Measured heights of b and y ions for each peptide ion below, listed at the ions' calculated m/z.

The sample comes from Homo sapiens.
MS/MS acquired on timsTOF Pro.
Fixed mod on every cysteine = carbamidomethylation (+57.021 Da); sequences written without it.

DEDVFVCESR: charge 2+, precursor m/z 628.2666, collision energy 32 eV
- 360.104 (84.47) [b3];
- 551.224 (53.47) [y4];
- 650.293 (100.00) [y5];
- 797.361 (41.09) [y6];
- 896.429 (49.61) [y7];
- 1011.456 (77.54) [y8]

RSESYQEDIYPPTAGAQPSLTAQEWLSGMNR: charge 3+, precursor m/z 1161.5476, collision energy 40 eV
- 477.224 (100.00) [y4];
- 564.256 (73.05) [y5];
- 677.340 (13.99) [y6];
- 751.337 (28.49) [b6];
- 783.857 (66.85) [b13++];
- 819.376 (40.94) [b14++];
- 847.886 (64.75) [b15++];
- 859.420 (43.53) [y15++];
- 863.419 (46.12) [y7];
- 880.380 (61.67) [b7];
- 883.405 (33.67) [b16++];
- 923.449 (73.05) [y17++];
- 947.434 (45.61) [b17++];
- 992.462 (26.42) [y8];
- 995.406 (31.62) [b8];
- 1096.019 (46.63) [b20++];
- 1106.544 (43.53) [y21++];
- 1108.491 (22.80) [b9];
- 1146.543 (16.06) [b21++];
- 1188.076 (67.33) [y22++];
- 1191.557 (23.32) [y10];
- 1271.554 (45.61) [b10];
- 1460.193 (39.89) [b26++];
- 1589.774 (23.83) [y14]

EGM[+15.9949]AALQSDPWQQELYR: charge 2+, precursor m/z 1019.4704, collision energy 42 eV
- 338.182 (44.80) [y2];
- 451.266 (62.40) [y3];
- 476.181 (100.00) [b5];
- 589.265 (40.80) [b6];
- 708.367 (81.59) [y5];
- 717.324 (70.41) [b7];
- 804.356 (53.61) [b8];
- 836.426 (46.41) [y6];
- 919.383 (89.60) [b9];
- 1016.435 (47.19) [b10];
- 1119.558 (70.41) [y8];
- 1234.585 (50.39) [y9];
- 1321.617 (50.39) [y10];
- 1449.676 (30.40) [y11];
- 1562.760 (7.20) [y12]

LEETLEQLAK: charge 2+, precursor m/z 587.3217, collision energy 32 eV
- 331.234 (27.22) [y3];
- 372.177 (36.65) [b3];
- 459.293 (40.09) [y4];
- 473.224 (39.11) [b4];
- 588.335 (38.11) [y5];
- 701.419 (67.33) [y6];
- 715.351 (39.11) [b6];
- 802.467 (100.00) [y7];
- 931.509 (67.82) [y8];
- 1060.552 (17.32) [y9]

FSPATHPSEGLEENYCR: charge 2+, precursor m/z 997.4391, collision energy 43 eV
- 612.256 (63.43) [y4];
- 641.304 (48.78) [b6];
- 738.357 (68.31) [b7];
- 741.298 (78.03) [y5];
- 825.389 (74.41) [b8];
- 870.341 (76.81) [y6];
- 1040.447 (100.00) [y8];
- 1124.537 (93.90) [b11];
- 1256.521 (95.12) [y10];
- 1353.574 (64.65) [y11]

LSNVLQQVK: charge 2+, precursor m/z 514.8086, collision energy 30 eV
- 201.123 (99.17) [b2];
- 246.181 (56.10) [y2];
- 374.240 (61.77) [y3];
- 414.235 (81.30) [b4];
- 502.298 (39.84) [y4];
- 615.382 (49.58) [y5];
- 655.377 (58.54) [b6];
- 714.451 (73.19) [y6];
- 828.494 (100.00) [y7];
- 882.504 (49.58) [b8];
- 915.526 (98.39) [y8]

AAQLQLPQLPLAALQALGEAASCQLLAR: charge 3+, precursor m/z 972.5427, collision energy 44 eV
- 384.224 (23.23) [b4];
- 512.283 (60.11) [b5];
- 600.383 (32.84) [y5];
- 625.367 (58.06) [b6];
- 760.413 (20.20) [y6];
- 847.445 (56.05) [y7];
- 918.483 (33.33) [y8];
- 963.562 (100.00) [b9];
- 989.520 (70.70) [y9];
- 1118.562 (28.78) [y10];
- 1173.699 (36.35) [b11];
- 1175.584 (39.40) [y11];
- 1288.668 (30.30) [y12];
- 1315.773 (19.19) [b13];
- 1487.764 (24.74) [y14]